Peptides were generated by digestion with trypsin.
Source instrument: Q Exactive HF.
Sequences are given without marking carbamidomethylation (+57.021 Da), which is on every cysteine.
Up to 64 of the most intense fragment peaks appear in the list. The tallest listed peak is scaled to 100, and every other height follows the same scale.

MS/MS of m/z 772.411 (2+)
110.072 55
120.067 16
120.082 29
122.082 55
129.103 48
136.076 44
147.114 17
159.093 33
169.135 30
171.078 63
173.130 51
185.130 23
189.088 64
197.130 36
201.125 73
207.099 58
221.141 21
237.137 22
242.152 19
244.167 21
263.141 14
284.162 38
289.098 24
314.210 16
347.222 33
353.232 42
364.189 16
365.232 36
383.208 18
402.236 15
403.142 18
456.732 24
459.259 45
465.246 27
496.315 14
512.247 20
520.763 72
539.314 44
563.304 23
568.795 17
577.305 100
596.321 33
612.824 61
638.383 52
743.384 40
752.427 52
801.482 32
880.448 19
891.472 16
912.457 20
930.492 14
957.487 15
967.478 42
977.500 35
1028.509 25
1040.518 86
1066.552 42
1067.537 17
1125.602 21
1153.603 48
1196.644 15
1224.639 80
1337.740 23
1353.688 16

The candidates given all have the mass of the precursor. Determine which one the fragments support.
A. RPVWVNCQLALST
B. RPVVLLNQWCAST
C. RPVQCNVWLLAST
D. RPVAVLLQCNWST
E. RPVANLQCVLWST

A = RPVWVNCQLALST. How many b and y ions does each candidate match? 14 for A, 4 for B, 8 for C, 4 for D and 4 for E.

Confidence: secure
Fragment ions:
| m/z | ion |
|---|---|
| 120.067 | y(1)+ |
| 159.093 | imm. W |
| 169.135 | internal PV-CO |
| 173.130 | internal LS-CO |
| 185.130 | internal LA |
| 189.088 | y(2)-H2O+ |
| 197.130 | internal PV |
| 201.125 | internal LS |
| 207.099 | y(2)+ |
| 237.137 | b(2)-NH3+ |
| 242.152 | internal QL |
| 289.098 | internal CQ |
| 353.232 | b(3)+ |
| 383.208 | internal PVW |
| 403.142 | internal NCQ |
| 456.732 | b(7)++ |
| 512.247 | b(8)-NH3++ |
| 520.763 | b(8)++ |
| 539.314 | b(4)+ |
| 568.795 | b(9)-NH3++ |
| 577.305 | b(9)++ |
| 596.321 | internal PVWVN |
| 612.824 | b(10)++ |
| 638.383 | b(5)+ |
| 752.427 | b(6)+ |
| 912.457 | b(7)+ |
| 1040.518 | b(8)+ |
| 1125.602 | a(9)+ |
| 1153.603 | b(9)+ |
| 1196.644 | a(10)+ |
| 1224.639 | b(10)+ |